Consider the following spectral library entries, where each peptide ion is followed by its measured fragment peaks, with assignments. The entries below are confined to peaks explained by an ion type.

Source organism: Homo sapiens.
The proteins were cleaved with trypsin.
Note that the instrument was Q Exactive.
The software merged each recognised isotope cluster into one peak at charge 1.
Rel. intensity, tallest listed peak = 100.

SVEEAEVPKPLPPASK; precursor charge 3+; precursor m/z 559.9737
147.112(4) = y1 | 159.112(100) = a2 | 187.107(22) = b2 | 201.086(19) = EA internal | 201.123(3) = VE-28 internal | 211.144(2) = PL internal | 226.154(18) = PK internal | 229.117(8) = VE internal | 231.095(4) = EE-28 internal | 234.144(8) = y2
241.082(9) = EE-18 internal | 259.092(8) = EE internal | 300.156(2) = AEV internal | 312.117(8) = EEA-18 internal | 316.149(4) = b3 | 330.128(12) = EEA internal | 402.232(13) = y4 | 436.290(11) = PKPL internal | 481.275(3) = y5-18 | 499.286(63) = y5
581.841(3) = y11^2 | 672.876(3) = y13-18^2 | 709.421(38) = y7 | 934.569(87) = y9 | 1033.644(7) = y10 | 1362.761(21) = y13 | 1473.787(26) = y14-18 | 1491.797(75) = y14
Confidence in the match: 0.99

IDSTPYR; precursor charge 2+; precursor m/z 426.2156
158.092(1) = y1-17 | 175.119(12) = y1 | 201.123(15) = a2 | 229.118(14) = b2 | 233.128(6) = PY-28 internal | 261.123(5) = PY internal | 298.137(2) = b3-18 | 321.155(2) = y2-17 | 338.180(2) = y2 | 418.206(21) = y3-17
435.234(33) = y3 | 536.284(10) = y4 | 605.303(4) = y5-18 | 623.313(91) = y5 | 720.328(15) = y6-18 | 738.340(100) = y6
Confidence in the match: 0.99

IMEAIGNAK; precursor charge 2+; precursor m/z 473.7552
147.112(6) = y1 | 201.122(8) = y2-17 | 217.136(74) = a2 | 218.150(7) = y2 | 243.109(7) = GNA internal | 245.131(15) = b2 | 261.088(10) = ME internal | 285.156(6) = IGN internal | 372.189(8) = y4-17 | 389.214(45) = y4
502.298(31) = y5 | 573.333(30) = y6 | 684.369(24) = y7-18 | 702.376(100) = y7 | 833.419(82) = y8
Confidence in the match: 0.99

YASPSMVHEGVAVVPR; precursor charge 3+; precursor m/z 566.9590
157.096(7) = GV internal | 159.076(2) = AS internal | 167.081(2) = SP-18 internal | 175.118(5) = y1 | 185.092(9) = SP internal | 207.112(52) = a2 | 219.079(1) = SM internal | 235.107(35) = b2 | 237.132(1) = VH internal | 254.113(6) = SPS-18 internal
255.144(5) = y2-17 | 267.108(6) = HE internal | 272.123(2) = SPS internal | 272.170(16) = y2 | 298.121(5) = PSM-18 internal | 316.132(8) = PSM internal | 322.139(6) = b3 | 327.199(1) = GVAV internal | 371.238(13) = y3 | 403.164(2) = SPSM internal
415.200(3) = PSMV internal | 423.196(1) = VHEG internal | 470.307(11) = y4 | 541.344(30) = y5 | 631.837(2) = y12-18^2 | 640.409(6) = y6 | 697.432(52) = y7 | 826.475(43) = y8 | 963.532(100) = y9 | 1062.601(21) = y10
1193.645(5) = y11 | 1280.674(26) = y12 | 1377.724(44) = y13 | 1446.745(6) = y14-18 | 1464.757(58) = y14 | 1535.798(13) = y15
Confidence in the match: 0.99

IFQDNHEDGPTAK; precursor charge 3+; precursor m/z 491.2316
147.112(18) = y1 | 200.138(3) = y2-18 | 218.149(37) = y2 | 233.165(42) = a2 | 261.160(7) = b2 | 276.133(5) = FQ internal | 473.269(40) = y5 | 533.726(5) = y10-17^2 | 588.298(15) = y6 | 597.262(31) = y11-18^2
717.338(20) = y7 | 854.399(21) = y8 | 968.435(9) = y9 | 1083.470(5) = y10 | 1194.497(93) = y11-17 | 1211.520(11) = y11 | 1341.563(8) = y12-17 | 1358.589(100) = y12
Confidence in the match: 0.99